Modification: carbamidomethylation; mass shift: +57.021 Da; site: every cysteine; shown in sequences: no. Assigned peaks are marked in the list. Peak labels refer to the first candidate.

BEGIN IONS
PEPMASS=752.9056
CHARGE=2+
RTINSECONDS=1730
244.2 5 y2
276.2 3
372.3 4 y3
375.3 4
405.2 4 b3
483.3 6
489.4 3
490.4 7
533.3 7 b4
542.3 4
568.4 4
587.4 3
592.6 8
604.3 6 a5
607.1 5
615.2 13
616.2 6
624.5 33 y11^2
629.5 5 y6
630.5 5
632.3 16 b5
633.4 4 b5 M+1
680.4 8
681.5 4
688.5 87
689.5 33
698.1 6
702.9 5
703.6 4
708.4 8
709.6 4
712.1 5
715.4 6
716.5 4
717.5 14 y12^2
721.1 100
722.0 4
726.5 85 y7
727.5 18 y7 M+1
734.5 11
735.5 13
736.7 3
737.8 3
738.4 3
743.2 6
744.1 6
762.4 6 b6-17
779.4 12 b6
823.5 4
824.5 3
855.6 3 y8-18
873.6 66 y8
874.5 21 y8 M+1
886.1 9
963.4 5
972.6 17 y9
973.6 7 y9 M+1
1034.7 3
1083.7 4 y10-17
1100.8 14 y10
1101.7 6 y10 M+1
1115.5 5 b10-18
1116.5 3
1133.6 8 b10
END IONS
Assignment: AWM[Oxidation]QVFPGTVKPK
How sure: 0.99
Mods: oxidation on M3 | Chemical formula: C71H109N17O17S | Calculated mass: 1503.7908 Da | Precursor mass error: +3.9 ppm | Backbone bonds with an ion: 9 of 12 | Species: Mycobacterium tuberculosis | Measured neutral mass: 1503.797 Da

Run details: Species: Mycobacterium tuberculosis variant bovis BCG. Digestion protease: trypsin. Run on LTQ Orbitrap Velos Pro. The fragment scans are low resolution (about ±0.5 m/z).